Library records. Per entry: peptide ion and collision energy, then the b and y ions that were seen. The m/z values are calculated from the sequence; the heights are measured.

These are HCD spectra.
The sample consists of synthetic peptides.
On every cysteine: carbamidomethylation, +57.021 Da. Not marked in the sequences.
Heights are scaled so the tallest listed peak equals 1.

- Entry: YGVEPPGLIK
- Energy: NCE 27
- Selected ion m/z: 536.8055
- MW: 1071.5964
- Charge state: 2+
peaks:
m/z=147.113, rel=0.024, annotation=y1
m/z=221.092, rel=0.279, annotation=b2
m/z=260.197, rel=0.020, annotation=y2
m/z=264.181, rel=0.003, annotation=y5^2+
m/z=312.708, rel=0.065, annotation=y6^2+
m/z=320.160, rel=0.184, annotation=b3
m/z=377.229, rel=0.005, annotation=y7^2+
m/z=426.763, rel=0.025, annotation=y8^2+
m/z=430.302, rel=0.013, annotation=y4
m/z=449.203, rel=0.129, annotation=b4
m/z=455.274, rel=0.005, annotation=y9^2+
m/z=527.355, rel=0.064, annotation=y5
m/z=546.256, rel=0.005, annotation=b5
m/z=624.408, rel=1.000, annotation=y6
m/z=643.309, rel=0.004, annotation=b6
m/z=753.451, rel=0.349, annotation=y7
m/z=813.414, rel=0.018, annotation=b8
m/z=852.519, rel=0.114, annotation=y8
m/z=909.540, rel=0.266, annotation=y9
m/z=926.498, rel=0.015, annotation=b9
$$$$

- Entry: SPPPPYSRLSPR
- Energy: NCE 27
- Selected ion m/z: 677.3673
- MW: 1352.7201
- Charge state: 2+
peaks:
m/z=175.119, rel=0.092, annotation=y1
m/z=185.092, rel=0.264, annotation=b2
m/z=536.799, rel=0.055, annotation=y9^2+
m/z=585.325, rel=1.000, annotation=y10^2+
m/z=633.851, rel=0.178, annotation=y11^2+
m/z=975.537, rel=0.063, annotation=y8
m/z=1072.590, rel=0.217, annotation=y9
m/z=1169.643, rel=0.323, annotation=y10
$$$$

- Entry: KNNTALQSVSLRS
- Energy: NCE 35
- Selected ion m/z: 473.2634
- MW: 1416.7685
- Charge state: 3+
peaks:
m/z=106.050, rel=0.296, annotation=y1
m/z=229.622, rel=0.022, annotation=b4^2+
m/z=231.637, rel=0.008, annotation=y4^2+
m/z=243.145, rel=0.026, annotation=b2
m/z=262.151, rel=0.065, annotation=y2
m/z=265.140, rel=0.055, annotation=b5^2+
m/z=281.171, rel=0.021, annotation=y5^2+
m/z=321.682, rel=0.041, annotation=b6^2+
m/z=357.188, rel=0.032, annotation=b3
m/z=375.235, rel=0.186, annotation=y3
m/z=385.711, rel=0.015, annotation=b7^2+
m/z=388.717, rel=0.007, annotation=y7^2+
m/z=429.227, rel=0.040, annotation=b8^2+
m/z=458.236, rel=0.144, annotation=b4
m/z=462.267, rel=1.000, annotation=y4
m/z=529.273, rel=0.545, annotation=b5
m/z=561.336, rel=0.374, annotation=y5
m/z=642.357, rel=0.253, annotation=b6
m/z=648.367, rel=0.823, annotation=y6
m/z=770.416, rel=0.043, annotation=b7
m/z=776.426, rel=0.178, annotation=y7
m/z=857.448, rel=0.029, annotation=b8
$$$$

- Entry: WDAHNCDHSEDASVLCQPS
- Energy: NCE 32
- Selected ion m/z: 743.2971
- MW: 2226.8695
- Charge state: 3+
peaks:
m/z=106.050, rel=0.031, annotation=y1
m/z=203.103, rel=1.000, annotation=y2
m/z=302.114, rel=0.036, annotation=b2
m/z=331.161, rel=0.021, annotation=y3
m/z=491.192, rel=0.016, annotation=y4
m/z=510.210, rel=0.022, annotation=b4
m/z=562.204, rel=0.025, annotation=b9^2+
m/z=626.725, rel=0.063, annotation=b10^2+
m/z=684.239, rel=0.225, annotation=b11^2+
m/z=719.757, rel=0.210, annotation=b12^2+
m/z=763.273, rel=0.362, annotation=b13^2+
m/z=812.808, rel=0.140, annotation=b14^2+
m/z=869.350, rel=0.097, annotation=b15^2+
m/z=899.310, rel=0.029, annotation=b7
m/z=949.365, rel=0.021, annotation=b16^2+
m/z=1036.369, rel=0.043, annotation=b8
m/z=1252.444, rel=0.018, annotation=b10
m/z=1525.540, rel=0.025, annotation=b13
m/z=1624.608, rel=0.016, annotation=b14
$$$$

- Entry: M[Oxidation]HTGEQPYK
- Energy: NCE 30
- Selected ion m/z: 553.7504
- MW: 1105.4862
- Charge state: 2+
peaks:
m/z=147.113, rel=0.268, annotation=y1
m/z=285.102, rel=0.751, annotation=b2
m/z=386.149, rel=0.091, annotation=b3
m/z=407.229, rel=0.525, annotation=y3
m/z=480.233, rel=0.143, annotation=y8^2+
m/z=572.213, rel=0.110, annotation=b5
m/z=700.272, rel=0.371, annotation=b6
m/z=721.352, rel=0.483, annotation=y6
m/z=822.399, rel=1.000, annotation=y7
$$$$

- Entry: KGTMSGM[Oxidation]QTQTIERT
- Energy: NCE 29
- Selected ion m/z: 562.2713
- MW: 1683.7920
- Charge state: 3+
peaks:
m/z=120.066, rel=0.366, annotation=y1
m/z=186.124, rel=0.027, annotation=b2
m/z=259.650, rel=0.028, annotation=y4^2+
m/z=276.167, rel=0.116, annotation=y2
m/z=310.174, rel=0.030, annotation=y5^2+
m/z=355.154, rel=0.191, annotation=b7^2+
m/z=405.209, rel=0.278, annotation=y3
m/z=418.212, rel=0.093, annotation=b4
m/z=419.183, rel=0.058, annotation=b8^2+
m/z=469.707, rel=0.296, annotation=b9^2+
m/z=505.244, rel=0.068, annotation=b5
m/z=518.293, rel=0.416, annotation=y4
m/z=584.260, rel=0.072, annotation=b11^2+
m/z=619.341, rel=1.000, annotation=y5
m/z=634.301, rel=0.199, annotation=y11^2+
m/z=709.301, rel=0.316, annotation=b7
m/z=747.400, rel=0.662, annotation=y6
m/z=837.359, rel=0.222, annotation=b8
m/z=848.447, rel=0.200, annotation=y7
m/z=938.407, rel=0.084, annotation=b9
m/z=976.506, rel=0.039, annotation=y8
m/z=1066.466, rel=0.028, annotation=b10
$$$$

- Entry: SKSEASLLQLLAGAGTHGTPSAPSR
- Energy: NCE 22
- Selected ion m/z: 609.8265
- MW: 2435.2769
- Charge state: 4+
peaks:
m/z=216.134, rel=0.025, annotation=b2
m/z=307.666, rel=0.087, annotation=y6^2+
m/z=352.185, rel=0.010, annotation=b7^2+
m/z=359.204, rel=0.026, annotation=y3
m/z=408.727, rel=0.078, annotation=b8^2+
m/z=422.878, rel=0.012, annotation=y14^3+
m/z=432.209, rel=0.019, annotation=b4
m/z=455.230, rel=0.021, annotation=y9^2+
m/z=460.572, rel=0.074, annotation=y15^3+
m/z=472.756, rel=0.162, annotation=b9^2+
m/z=498.267, rel=0.058, annotation=y16^3+
m/z=503.246, rel=0.035, annotation=b5
m/z=505.754, rel=0.017, annotation=y10^2+
m/z=529.298, rel=0.315, annotation=b10^2+
m/z=534.265, rel=0.103, annotation=y11^2+
m/z=540.953, rel=0.039, annotation=y17^3+
m/z=569.784, rel=0.089, annotation=y12^2+
m/z=578.648, rel=0.018, annotation=y18^3+
m/z=585.840, rel=0.258, annotation=b11^2+
m/z=598.294, rel=0.944, annotation=y13^2+
m/z=608.327, rel=0.037, annotation=b19^3+
m/z=614.326, rel=0.110, annotation=y6
m/z=621.359, rel=0.181, annotation=b12^2+
m/z=633.813, rel=1.000, annotation=y14^2+
m/z=685.388, rel=0.036, annotation=b14^2+
m/z=690.355, rel=0.417, annotation=y15^2+
m/z=703.362, rel=0.120, annotation=b7
m/z=715.373, rel=0.020, annotation=y7
m/z=725.718, rel=0.020, annotation=b23^3+
m/z=741.057, rel=0.023, annotation=y23^3+
m/z=746.897, rel=0.271, annotation=y16^2+
m/z=772.395, rel=0.033, annotation=y8
m/z=810.926, rel=0.086, annotation=y17^2+
m/z=816.446, rel=0.051, annotation=b8
m/z=911.987, rel=0.043, annotation=b19^2+
m/z=944.505, rel=0.110, annotation=b9
m/z=1057.589, rel=0.086, annotation=b10
$$$$

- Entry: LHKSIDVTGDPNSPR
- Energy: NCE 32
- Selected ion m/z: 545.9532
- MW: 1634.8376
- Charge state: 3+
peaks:
m/z=175.119, rel=0.084, annotation=y1
m/z=251.150, rel=0.169, annotation=b2
m/z=272.172, rel=0.127, annotation=y2
m/z=285.653, rel=0.458, annotation=y5^2+
m/z=347.698, rel=0.089, annotation=b6^2+
m/z=359.204, rel=0.101, annotation=y3
m/z=397.232, rel=0.084, annotation=b7^2+
m/z=422.201, rel=0.047, annotation=y8^2+
m/z=447.756, rel=0.095, annotation=b8^2+
m/z=466.277, rel=0.055, annotation=b4
m/z=473.247, rel=0.102, annotation=y4
m/z=533.780, rel=0.149, annotation=b10^2+
m/z=570.299, rel=1.000, annotation=y5
m/z=685.326, rel=0.162, annotation=y6
m/z=693.355, rel=0.062, annotation=y13^2+
m/z=694.388, rel=0.150, annotation=b6
m/z=742.348, rel=0.386, annotation=y7
m/z=793.457, rel=0.100, annotation=b7
m/z=843.396, rel=0.253, annotation=y8
m/z=1066.553, rel=0.086, annotation=b10
$$$$

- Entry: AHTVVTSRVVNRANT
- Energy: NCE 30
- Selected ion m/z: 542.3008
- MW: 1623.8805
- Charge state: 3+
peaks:
m/z=120.066, rel=0.014, annotation=y1
m/z=209.103, rel=0.418, annotation=b2
m/z=310.151, rel=0.070, annotation=b3
m/z=409.219, rel=0.011, annotation=b4
m/z=508.288, rel=0.005, annotation=b5
m/z=508.783, rel=0.016, annotation=y9^2+
m/z=559.307, rel=0.036, annotation=y10^2+
m/z=608.841, rel=0.105, annotation=y11^2+
m/z=609.336, rel=0.061, annotation=b6
m/z=658.376, rel=0.273, annotation=y12^2+
m/z=674.358, rel=0.009, annotation=y6
m/z=708.900, rel=1.000, annotation=y13^2+
m/z=773.426, rel=0.015, annotation=y7
m/z=777.429, rel=0.014, annotation=y14^2+
$$$$

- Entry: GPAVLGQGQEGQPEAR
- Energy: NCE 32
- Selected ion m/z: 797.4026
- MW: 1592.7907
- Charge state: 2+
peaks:
m/z=155.081, rel=0.126, annotation=b2
m/z=175.119, rel=0.047, annotation=y1
m/z=226.119, rel=0.400, annotation=b3
m/z=246.156, rel=0.133, annotation=y2
m/z=325.187, rel=0.199, annotation=b4
m/z=375.199, rel=0.014, annotation=y3
m/z=438.271, rel=0.100, annotation=b5
m/z=472.251, rel=0.363, annotation=y4
m/z=495.293, rel=0.023, annotation=b6
m/z=550.260, rel=0.005, annotation=y10^2+
m/z=578.771, rel=0.013, annotation=y11^2+
m/z=600.310, rel=0.036, annotation=y5
m/z=623.351, rel=0.026, annotation=b7
m/z=635.313, rel=0.026, annotation=y12^2+
m/z=657.331, rel=0.179, annotation=y6
m/z=680.373, rel=0.012, annotation=b8
m/z=684.847, rel=0.008, annotation=y13^2+
m/z=768.892, rel=0.013, annotation=y15^2+
m/z=786.374, rel=0.120, annotation=y7
m/z=808.431, rel=0.007, annotation=b9
m/z=914.433, rel=0.087, annotation=y8
m/z=937.474, rel=0.004, annotation=b10
m/z=971.454, rel=0.438, annotation=y9
m/z=994.495, rel=0.007, annotation=b11
m/z=1099.513, rel=0.148, annotation=y10
m/z=1122.554, rel=0.030, annotation=b12
m/z=1156.534, rel=1.000, annotation=y11
m/z=1269.618, rel=0.630, annotation=y12
m/z=1368.687, rel=0.076, annotation=y13
m/z=1439.724, rel=0.051, annotation=y14
$$$$